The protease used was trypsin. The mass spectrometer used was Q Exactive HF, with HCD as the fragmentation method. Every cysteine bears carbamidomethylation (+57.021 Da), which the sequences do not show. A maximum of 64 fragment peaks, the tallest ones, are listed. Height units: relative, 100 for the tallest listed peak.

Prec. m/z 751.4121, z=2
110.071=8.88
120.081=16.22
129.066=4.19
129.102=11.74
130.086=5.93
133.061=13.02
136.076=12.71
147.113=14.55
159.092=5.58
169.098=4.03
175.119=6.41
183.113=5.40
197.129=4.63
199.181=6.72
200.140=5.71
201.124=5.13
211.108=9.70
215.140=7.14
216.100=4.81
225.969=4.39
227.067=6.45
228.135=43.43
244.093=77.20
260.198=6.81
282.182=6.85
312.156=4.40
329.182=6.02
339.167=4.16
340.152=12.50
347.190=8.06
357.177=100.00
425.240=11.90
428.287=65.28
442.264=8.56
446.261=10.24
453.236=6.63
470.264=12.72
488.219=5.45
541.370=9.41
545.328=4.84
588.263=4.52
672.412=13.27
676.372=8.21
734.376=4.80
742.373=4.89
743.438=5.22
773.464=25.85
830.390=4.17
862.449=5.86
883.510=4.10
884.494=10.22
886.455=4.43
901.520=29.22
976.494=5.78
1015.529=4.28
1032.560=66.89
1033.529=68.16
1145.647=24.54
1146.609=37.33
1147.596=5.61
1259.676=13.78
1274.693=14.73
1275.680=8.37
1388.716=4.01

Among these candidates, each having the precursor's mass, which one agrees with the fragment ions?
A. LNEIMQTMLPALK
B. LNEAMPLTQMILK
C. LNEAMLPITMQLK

A, sequence LNEIMQTMLPALK. Matched b and y ions: 13 for A, 7 for B and 7 for C.

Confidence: 99%
Peak identities:
y1-H2O: 129.102
y1-NH3: 130.086
y1: 147.113
int PA: 169.098
a2: 200.140
b2-NH3: 211.108
int NE-CO: 216.100
b2: 228.135
int NE: 244.093
y2: 260.198
int LPA: 282.182
a3: 329.182
b3-H2O: 339.167
b3-NH3: 340.152
b3: 357.177
y4: 428.287
a4: 442.264
b4-NH3: 453.236
b4: 470.264
int NEIM: 488.219
y5: 541.370
y6: 672.412
y7: 773.464
y8-H2O: 883.510
y8-NH3: 884.494
y8: 901.520
y9-NH3: 1015.529
y9: 1032.560
y10: 1145.647
y11: 1274.693